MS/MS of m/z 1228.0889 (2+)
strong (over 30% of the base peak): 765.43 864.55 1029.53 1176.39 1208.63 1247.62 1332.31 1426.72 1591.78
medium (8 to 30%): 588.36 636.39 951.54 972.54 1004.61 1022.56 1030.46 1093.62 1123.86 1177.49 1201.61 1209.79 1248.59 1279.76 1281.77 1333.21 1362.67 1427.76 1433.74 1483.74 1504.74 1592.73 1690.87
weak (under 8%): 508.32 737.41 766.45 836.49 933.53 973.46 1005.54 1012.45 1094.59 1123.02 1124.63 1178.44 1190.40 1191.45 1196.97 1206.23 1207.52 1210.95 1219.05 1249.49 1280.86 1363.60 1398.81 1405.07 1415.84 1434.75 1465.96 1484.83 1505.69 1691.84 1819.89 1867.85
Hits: {"[+229.1629]-MFQEVSAADAFGPGTEGQVER": "almost certain"}
Modifications: a TMT 6/10/11-plex tag on the N-terminus
Elemental formula: C103[13C]4H164N27[15N]O36S
Precursor error: -2.3 ppm
Bond coverage: 12 of 20
Source protein: Interleukin-6 receptor subunit beta (IL6ST, P40189)
Taxon: Homo sapiens
Residues the ladder does not order: M1-F2, P13-E16, G17-R21
Peak annotations:
508.32,b2
588.36,y5
636.39,b3
737.41,a4
765.43,b4
766.45,b4 isotope
836.49,a5
864.55,b5
933.53,b6-H2O
951.54,b6
972.54,y9
973.46,y9 isotope
1004.61,b7-H2O
1012.45,y10-NH3
1022.56,b7
1029.53,y10
1030.46,y10 isotope
1093.62,b8
1094.59,b8 isotope
1208.63,b9
1209.79,b9 isotope
1219.05,prec-H2O 2+
1247.62,y12
1248.59,y12 isotope
1279.76,b10
1280.86,b10 isotope
1362.67,y13
1363.60,y13 isotope
1398.81,a11
1415.84,y14-H2O
1426.72,b11
1427.76,b11 isotope
1433.74,y14
1434.75,y14 isotope
1483.74,b12
1484.83,b12 isotope
1504.74,y15
1505.69,y15 isotope
1591.78,y16
1592.73,y16 isotope
1690.87,y17
1691.84,y17 isotope
1819.89,y18
1867.85,b16

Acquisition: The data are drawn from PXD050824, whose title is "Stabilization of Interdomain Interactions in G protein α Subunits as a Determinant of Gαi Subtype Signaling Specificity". organism=Homo sapiens. Proximity-labeling proteomics compared the interaction partners of the closely related G protein subunits Gαi1 and Gαi2 to explain why Gαi1 engages targets such as PDZ-RhoGEF more strongly. Labeled proteins were digested on bead, multiplexed with TMT 11-plex and fractionated, so each run mixes all conditions. Protein digestion was performed with trypsin. The instrument was Orbitrap Fusion, and the fragmentation method was CID. MS2 resolution: low (0.5 m/z tolerance).